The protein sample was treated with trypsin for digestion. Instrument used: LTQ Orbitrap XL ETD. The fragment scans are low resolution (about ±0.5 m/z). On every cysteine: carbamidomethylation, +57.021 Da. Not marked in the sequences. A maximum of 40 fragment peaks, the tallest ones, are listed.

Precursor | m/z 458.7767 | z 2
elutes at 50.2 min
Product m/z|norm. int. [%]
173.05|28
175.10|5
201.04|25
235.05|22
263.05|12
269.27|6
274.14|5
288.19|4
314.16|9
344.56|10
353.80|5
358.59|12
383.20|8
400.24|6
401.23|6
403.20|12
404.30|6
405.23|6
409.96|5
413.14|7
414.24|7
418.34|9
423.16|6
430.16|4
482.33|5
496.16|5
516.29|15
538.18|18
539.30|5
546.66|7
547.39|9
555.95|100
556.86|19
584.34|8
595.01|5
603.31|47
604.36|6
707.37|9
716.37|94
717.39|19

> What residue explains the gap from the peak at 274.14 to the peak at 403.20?
Between the peaks lies a gap of 129.06, matching glutamate (E), for which the residue mass is 129.04.

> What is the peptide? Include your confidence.
SILSLEVR
Certainty: 99%
Competing matches: none close

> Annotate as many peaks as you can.
a2 (173.05); y1 (175.10); b2 (201.04); y2 (274.14); b3 (314.16); y6(2+) (358.59); b4-18 (383.20); b4 (401.23); y3 (403.20); y4 (516.29); y5 (603.31); y5 13C (604.36); y6 (716.37); y6 13C (717.39)

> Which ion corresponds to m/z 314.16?
The annotation at m/z 314.16 is b3, which stands for the first 3 residues (SIL), charge 1+.

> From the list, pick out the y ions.
y1, y2, y3, y4, y5 and y6.

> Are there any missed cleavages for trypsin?
Zero.